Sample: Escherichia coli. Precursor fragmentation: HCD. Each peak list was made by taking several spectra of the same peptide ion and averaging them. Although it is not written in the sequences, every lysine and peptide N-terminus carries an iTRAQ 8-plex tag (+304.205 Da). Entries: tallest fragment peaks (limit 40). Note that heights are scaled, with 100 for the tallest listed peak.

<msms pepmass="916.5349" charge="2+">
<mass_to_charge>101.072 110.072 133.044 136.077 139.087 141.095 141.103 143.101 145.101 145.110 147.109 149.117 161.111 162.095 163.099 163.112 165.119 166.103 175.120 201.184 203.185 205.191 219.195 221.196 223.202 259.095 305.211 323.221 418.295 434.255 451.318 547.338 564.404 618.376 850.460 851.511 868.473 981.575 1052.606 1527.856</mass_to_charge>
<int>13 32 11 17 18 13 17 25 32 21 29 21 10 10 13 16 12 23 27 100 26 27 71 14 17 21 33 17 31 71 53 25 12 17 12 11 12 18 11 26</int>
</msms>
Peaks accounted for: 136.077 [Y immonium]; 305.211 [whole tag]; 434.255 [b1]; 451.318 [y1]; 547.338 [b2]; 564.404 [y2]; 618.376 [b3]; 850.460 [b5-H2O]; 851.511 [y5]; 868.473 [b5]; 1052.606 [b7]
Leading candidate: EIASYLASELK
Match probability: 99%
Molecular formula: C69[13C]14H138N18[15N]2O25 | Intensity explained: 28% | Bond coverage: 8 of 10 | Protein match: Protoporphyrinogen IX dehydrogenase [quinone] (hemG, P0ACB4) | Residues: 16-26 | Organism: Escherichia coli | Order taken from the database: S4-Y5, S8-E9